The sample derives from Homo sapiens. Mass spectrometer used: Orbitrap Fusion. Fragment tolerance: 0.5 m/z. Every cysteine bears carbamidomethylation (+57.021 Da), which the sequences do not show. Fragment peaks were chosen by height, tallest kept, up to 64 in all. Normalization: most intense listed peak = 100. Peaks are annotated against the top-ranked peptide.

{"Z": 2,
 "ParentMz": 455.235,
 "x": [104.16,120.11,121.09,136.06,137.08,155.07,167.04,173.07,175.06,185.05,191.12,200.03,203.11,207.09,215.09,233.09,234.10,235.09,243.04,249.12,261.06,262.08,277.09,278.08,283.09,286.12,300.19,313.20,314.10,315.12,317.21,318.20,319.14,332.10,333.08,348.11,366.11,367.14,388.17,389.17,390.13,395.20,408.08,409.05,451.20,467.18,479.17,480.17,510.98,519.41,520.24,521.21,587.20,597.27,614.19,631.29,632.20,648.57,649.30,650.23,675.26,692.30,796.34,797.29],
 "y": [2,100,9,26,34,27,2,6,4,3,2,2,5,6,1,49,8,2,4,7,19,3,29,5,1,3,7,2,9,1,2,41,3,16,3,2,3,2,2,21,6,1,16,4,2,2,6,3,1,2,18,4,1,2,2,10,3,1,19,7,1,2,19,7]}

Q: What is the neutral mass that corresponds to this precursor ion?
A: 908.455 Da, obtained as 2 × (m/z − 1.00728).

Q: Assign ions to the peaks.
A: {"104.16": "imm M", "120.11": "imm F", "136.06": "imm Y", "137.08": "y1-H2O", "155.07": "y1", "233.09": "a2", "243.04": "b2-H2O", "261.06": "b2", "300.19": "y2-H2O", "318.20": "y2", "389.17": "y3", "520.24": "y4", "521.21": "b4", "631.29": "y5-H2O", "649.30": "y5", "650.23": "y5+i", "796.34": "y6", "797.29": "y6+i"}

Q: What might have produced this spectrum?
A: LFEMAYK[+8.0142] 99%

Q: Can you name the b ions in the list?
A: b2 and b4.

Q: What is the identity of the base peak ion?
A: The signal at m/z 120.11 is annotated imm F: the immonium ion of phenylalanine.

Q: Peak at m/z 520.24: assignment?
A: mz=520.24; ion=y4; description=the last 4 residues (MAYK), charge 1+